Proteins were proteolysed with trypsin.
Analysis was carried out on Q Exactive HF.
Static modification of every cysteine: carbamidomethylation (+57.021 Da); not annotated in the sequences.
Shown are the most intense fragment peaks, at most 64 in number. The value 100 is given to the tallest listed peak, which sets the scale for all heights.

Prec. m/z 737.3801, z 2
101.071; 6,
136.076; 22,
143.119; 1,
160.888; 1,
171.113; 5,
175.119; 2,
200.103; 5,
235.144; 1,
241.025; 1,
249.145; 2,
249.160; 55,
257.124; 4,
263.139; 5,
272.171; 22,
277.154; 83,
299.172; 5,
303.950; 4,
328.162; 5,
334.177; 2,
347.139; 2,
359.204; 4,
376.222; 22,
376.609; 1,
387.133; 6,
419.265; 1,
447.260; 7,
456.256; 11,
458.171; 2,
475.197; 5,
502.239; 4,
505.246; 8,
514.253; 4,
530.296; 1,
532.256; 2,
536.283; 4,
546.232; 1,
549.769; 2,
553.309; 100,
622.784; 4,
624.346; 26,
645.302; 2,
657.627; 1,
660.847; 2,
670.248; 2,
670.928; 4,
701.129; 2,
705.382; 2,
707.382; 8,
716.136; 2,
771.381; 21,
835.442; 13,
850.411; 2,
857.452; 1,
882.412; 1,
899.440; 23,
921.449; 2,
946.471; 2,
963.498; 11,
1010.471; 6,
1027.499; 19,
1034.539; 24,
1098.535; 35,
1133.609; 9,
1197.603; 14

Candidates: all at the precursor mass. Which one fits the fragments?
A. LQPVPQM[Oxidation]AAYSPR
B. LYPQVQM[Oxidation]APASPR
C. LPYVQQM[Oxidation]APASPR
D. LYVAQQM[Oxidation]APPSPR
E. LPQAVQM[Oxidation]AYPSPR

Answer: D
Matched b and y ions by option: 3 for A, 5 for B, 3 for C, 18 for D and 4 for E.

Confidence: near certain, 99%
Annotation: 101.07 (imm. Q) | 136.08 (imm. Y) | 143.12 (internal VA-CO) | 171.11 (internal VA) | 175.12 (y1) | 200.10 (internal AQ) | 235.14 (internal YV-CO) | 249.16 (a2) | 257.12 (internal QQ) | 263.14 (internal YV) | 272.17 (y2) | 277.15 (b2) | 299.17 (internal VAQ) | 328.16 (internal AQQ) | 334.18 (internal YVA) | 347.14 (internal QM[Oxidation]A) | 359.20 (y3) | 376.22 (b3) | 419.27 (a4) | 447.26 (b4) | 456.26 (y4) | 475.20 (internal AQQM[Oxidation]) | 505.25 (y9-H2O++) | 514.25 (y9++) | 536.28 (y5-NH3) | 549.77 (y10++) | 553.31 (y5) | 624.35 (y6) | 705.38 (parent-CH4SO++) | 707.38 (y7-CH4SO) | 771.38 (y7) | 835.44 (y8-CH4SO) | 850.41 (b7) | 857.45 (b8-CH4SO) | 882.41 (y8-NH3) | 899.44 (y8) | 921.45 (b8) | 963.50 (y9-CH4SO) | 1010.47 (y9-NH3) | 1027.50 (y9) | 1034.54 (y10-CH4SO) | 1098.54 (y10) | 1133.61 (y11-CH4SO) | 1197.60 (y11)